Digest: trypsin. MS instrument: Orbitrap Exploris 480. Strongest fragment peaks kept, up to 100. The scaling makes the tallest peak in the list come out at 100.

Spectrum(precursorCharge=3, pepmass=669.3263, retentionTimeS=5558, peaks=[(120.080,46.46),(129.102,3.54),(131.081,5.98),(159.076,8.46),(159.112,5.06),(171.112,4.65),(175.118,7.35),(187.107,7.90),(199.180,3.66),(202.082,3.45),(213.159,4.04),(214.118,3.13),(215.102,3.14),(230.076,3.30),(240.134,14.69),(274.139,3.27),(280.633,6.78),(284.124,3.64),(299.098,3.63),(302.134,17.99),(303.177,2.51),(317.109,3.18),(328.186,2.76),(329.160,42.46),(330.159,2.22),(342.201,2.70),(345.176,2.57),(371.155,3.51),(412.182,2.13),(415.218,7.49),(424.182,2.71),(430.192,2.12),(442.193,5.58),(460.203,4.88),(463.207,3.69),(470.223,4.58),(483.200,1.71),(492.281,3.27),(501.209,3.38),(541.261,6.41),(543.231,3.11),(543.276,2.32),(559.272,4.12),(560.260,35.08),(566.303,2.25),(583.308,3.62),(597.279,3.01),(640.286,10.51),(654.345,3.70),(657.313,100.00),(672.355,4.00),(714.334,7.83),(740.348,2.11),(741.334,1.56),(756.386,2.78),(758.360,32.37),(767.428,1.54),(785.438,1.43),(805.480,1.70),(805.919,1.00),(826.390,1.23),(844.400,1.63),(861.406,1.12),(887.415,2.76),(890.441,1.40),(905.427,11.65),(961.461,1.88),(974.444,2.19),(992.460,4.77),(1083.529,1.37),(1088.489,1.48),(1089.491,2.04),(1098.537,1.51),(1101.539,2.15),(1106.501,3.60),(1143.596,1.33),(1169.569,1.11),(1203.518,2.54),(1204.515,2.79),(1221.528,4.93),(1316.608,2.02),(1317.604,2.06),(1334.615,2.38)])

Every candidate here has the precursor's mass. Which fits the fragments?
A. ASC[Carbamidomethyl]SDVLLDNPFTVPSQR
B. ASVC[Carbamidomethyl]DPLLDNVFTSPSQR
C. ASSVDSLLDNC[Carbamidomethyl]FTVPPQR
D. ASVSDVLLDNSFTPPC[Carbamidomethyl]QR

The answer is D. Match counts for b and y ions: 3 for A, 3 for B, 5 for C and 20 for D.

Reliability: 0.99
Ions assigned: 120.080 is F immonium; 131.081 is a(2); 159.076 is b(2); 159.112 is internal SV-CO; 175.118 is y(1); 187.107 is internal SV; 202.082 is internal NS; 213.159 is internal VL; 215.102 is internal DV; 230.076 is internal DN; 240.134 is b(3)-H2O; 274.139 is internal SVS; 280.633 is y(4)++; 284.124 is internal VSD-H2O; 299.098 is internal DNS-H2O; 302.134 is internal VSD; 303.177 is y(2); 317.109 is internal DNS; 328.186 is internal DVL; 329.160 is y(5)++; 342.201 is internal LLD; 345.176 is b(4); 415.218 is internal SDVL; 430.192 is internal LDNS; 442.193 is b(5)-H2O; 460.203 is b(5); 463.207 is y(3); 483.200 is internal PPC[Carbamidomethyl]Q; 541.261 is b(6)-H2O; 543.231 is y(4)-NH3; 559.272 is b(6); 560.260 is y(4); 640.286 is y(5)-NH3; 654.345 is b(7)-H2O; 657.313 is y(5); 672.355 is b(7); 740.348 is y(6)-H2O; 741.334 is y(6)-NH3; 758.360 is y(6); 767.428 is b(8)-H2O; 785.438 is b(8); 887.415 is y(7)-H2O; 905.427 is y(7); 974.444 is y(8)-H2O; 992.460 is y(8); 1083.529 is b(11)-H2O; 1088.489 is y(9)-H2O; 1101.539 is b(11); 1106.501 is y(9); 1203.518 is y(10)-H2O; 1204.515 is y(10)-H2O M+1; 1221.528 is y(10); 1316.608 is y(11)-H2O; 1317.604 is y(11)-H2O M+1; 1334.615 is y(11)